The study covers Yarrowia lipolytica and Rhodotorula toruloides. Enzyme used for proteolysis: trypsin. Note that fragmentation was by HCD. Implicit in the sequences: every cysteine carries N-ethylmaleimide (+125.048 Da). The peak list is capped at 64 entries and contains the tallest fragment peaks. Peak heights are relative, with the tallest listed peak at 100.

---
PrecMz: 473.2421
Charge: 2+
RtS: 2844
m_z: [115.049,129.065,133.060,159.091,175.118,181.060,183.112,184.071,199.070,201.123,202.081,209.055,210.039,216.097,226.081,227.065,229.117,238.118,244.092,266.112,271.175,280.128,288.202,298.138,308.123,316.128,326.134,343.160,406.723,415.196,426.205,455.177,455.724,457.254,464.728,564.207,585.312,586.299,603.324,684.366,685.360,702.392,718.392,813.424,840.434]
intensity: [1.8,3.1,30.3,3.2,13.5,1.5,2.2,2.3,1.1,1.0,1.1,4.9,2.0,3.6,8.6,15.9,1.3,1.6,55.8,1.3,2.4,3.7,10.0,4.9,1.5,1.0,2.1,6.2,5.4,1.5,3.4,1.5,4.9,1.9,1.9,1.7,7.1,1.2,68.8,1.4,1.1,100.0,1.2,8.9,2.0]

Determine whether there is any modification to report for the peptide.
No modifications to list.

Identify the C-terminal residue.
Arginine (R)

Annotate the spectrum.
* 175.12 = y1
* 288.20 = y2
* 603.32 = y4
* 702.39 = y5
* 244.09 = b2
* 343.16 = b3
* 271.18 = y2-NH3
* 457.25 = y3-NH3
* 585.31 = y4-H2O
* 586.30 = y4-NH3
* 685.36 = y5-NH3
* 813.42 = y6-NH3
* 406.72 = y6-H2O^2
* 226.08 = b2-H2O
* 227.07 = b2-NH3
* 326.13 = b3-NH3
* 455.18 = b4-NH3
* 216.10 = a2
* 464.73 = prec-NH3^2
* 201.12 = int(VE-CO)
* 229.12 = int(VE)
* 316.13 = int(EW)
* 415.20 = int(VEW)
* 159.09 = imm. W

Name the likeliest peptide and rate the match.
DQVEWIR [fairly confident]

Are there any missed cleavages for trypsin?
It has none.

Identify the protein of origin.
Aconitate hydratase (Rt10032_c11g4609, A0A511KJN2, Rhodotorula toruloides), residues 1057 to 1063; it is shared, with other genes numbering 3.